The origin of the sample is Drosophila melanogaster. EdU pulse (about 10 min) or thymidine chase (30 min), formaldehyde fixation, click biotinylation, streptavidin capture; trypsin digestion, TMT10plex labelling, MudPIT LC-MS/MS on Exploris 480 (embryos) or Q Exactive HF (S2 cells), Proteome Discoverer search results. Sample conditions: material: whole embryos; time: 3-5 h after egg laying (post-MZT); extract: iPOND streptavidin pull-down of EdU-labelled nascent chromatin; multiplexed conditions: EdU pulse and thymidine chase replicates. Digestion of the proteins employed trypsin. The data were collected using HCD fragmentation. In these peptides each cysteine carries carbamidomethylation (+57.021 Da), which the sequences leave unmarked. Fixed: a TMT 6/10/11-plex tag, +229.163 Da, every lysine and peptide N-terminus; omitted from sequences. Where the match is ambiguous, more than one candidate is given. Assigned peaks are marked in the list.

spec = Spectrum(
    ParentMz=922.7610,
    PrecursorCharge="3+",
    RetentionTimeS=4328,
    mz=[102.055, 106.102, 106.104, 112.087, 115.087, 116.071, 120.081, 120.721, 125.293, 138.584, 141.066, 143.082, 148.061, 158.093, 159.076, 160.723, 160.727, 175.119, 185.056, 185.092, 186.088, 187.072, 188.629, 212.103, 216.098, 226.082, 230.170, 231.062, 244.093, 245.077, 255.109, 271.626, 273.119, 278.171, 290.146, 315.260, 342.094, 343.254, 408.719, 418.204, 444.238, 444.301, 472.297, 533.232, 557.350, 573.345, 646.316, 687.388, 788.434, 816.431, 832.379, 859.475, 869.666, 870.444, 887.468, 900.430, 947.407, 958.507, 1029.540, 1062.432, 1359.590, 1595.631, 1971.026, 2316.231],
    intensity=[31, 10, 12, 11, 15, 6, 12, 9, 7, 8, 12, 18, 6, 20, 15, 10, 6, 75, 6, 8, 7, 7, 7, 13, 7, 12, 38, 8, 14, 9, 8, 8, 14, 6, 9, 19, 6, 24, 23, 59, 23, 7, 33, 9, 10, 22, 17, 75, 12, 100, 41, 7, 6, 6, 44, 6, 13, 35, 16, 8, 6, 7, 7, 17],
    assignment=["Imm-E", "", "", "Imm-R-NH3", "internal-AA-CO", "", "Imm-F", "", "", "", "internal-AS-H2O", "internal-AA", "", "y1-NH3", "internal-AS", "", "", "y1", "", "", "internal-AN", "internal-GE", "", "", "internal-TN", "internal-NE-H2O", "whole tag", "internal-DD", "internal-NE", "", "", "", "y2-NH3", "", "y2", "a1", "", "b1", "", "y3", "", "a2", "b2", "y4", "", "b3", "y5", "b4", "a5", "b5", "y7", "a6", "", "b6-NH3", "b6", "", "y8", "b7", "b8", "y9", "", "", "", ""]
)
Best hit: IETNEAAAAASANNFDDGELDQDR
Estimated confidence: near certain
PTMs: only the fixed ones | Chemical formula: C110[13C]4H177N32[15N]O47 | Theoretical neutral mass: 2765.2579 Da | Precursor mass error: +1.2 ppm | Taxon: Drosophila melanogaster | Precursor neutral mass: 2765.261 Da | Residues whose order the peaks leave open: A9-F15, G18-E19